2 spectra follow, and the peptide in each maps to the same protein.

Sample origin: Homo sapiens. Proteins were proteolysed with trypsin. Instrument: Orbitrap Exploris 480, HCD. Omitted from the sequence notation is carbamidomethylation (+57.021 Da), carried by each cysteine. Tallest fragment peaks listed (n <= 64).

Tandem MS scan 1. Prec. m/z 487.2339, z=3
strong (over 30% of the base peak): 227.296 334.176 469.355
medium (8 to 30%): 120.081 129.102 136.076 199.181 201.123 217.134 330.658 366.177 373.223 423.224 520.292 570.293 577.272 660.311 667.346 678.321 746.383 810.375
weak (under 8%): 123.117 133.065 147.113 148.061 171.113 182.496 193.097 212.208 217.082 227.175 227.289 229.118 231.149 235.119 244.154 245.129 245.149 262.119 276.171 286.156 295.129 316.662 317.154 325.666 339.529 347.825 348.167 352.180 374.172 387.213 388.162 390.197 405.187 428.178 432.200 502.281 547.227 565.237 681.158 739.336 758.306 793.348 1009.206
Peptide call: DLHPNTDPFKFE, probability 0.99
Peaks accounted for: y1 = 148.061, y2 = 295.129, y3 = 423.224, y4 = 570.293, y5 = 667.346, y5(2+) = 334.176, b2 = 229.118, b3 = 366.177, b5 = 577.272, b6 = 678.321, b7 = 793.348, y5-NH3(2+) = 325.666, b3-H2O = 348.167, b6-H2O = 660.311, b6-H2O(2+) = 330.658, a2 = 201.123, internal PFK = 373.223, internal PNTD = 428.178, internal PFKF = 520.292, immonium F = 120.081

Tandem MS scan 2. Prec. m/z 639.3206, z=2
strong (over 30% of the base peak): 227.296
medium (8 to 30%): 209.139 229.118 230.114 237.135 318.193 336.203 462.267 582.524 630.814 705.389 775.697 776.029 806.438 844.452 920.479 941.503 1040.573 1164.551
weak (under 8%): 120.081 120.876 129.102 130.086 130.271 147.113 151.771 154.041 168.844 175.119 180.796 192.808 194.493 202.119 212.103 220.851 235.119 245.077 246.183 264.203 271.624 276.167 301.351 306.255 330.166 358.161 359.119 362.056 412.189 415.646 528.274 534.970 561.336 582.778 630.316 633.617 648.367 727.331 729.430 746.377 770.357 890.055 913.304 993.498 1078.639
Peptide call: IN[+0.9840]ENTGSVSVTR, probability 0.99
Peaks accounted for: y1 = 175.119, y2 = 276.167, y4 = 462.267, y5 = 561.336, y6 = 648.367, y7 = 705.389, y8 = 806.438, y9 = 920.479, y11 = 1164.551, y11(2+) = 582.778, b2 = 229.118, b3 = 358.161, a3 = 330.166, parent-H2O(2+) = 630.316, internal N[+0.9840]EN = 359.119

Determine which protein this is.
Cadherin-13 (CDH13, P55290).

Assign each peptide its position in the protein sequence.
INENTGSVSVTR (190-201), DLHPNTDPFKFE (610-621).

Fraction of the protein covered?
24 of the 713 residues, or 3%.